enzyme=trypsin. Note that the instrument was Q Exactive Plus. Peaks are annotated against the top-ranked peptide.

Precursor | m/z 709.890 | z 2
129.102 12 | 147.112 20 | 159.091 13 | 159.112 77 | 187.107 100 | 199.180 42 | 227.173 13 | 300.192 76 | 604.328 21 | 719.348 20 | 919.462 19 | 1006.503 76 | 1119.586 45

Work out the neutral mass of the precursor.
1417.765 Da, which is the difference m/z − 1.00728 multiplied by 2.

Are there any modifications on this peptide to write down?
No, none.

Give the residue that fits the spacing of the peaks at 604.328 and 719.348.
Observed 115.020, residue mass 115.027, matched to aspartate (D).

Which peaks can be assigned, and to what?
mz,ion
147.112,y1 +K
604.328,y5
719.348,y6 +D
919.462,y8 +SL
1006.503,y9 +S
1119.586,y10 +L
187.107,b2 +SV
300.192,b3 +I
129.102,y1-18
159.112,a2
199.180,int IL-28
227.173,int IL

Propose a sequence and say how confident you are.
SVILSSLDSELQK
Chance of being right: 99%

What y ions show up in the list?
y1, y5, y6, y8, y9 and y10.

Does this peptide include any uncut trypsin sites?
No, none.

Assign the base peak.
What appears at m/z 187.107 is b2, namely the first 2 residues (SV), charge 1+.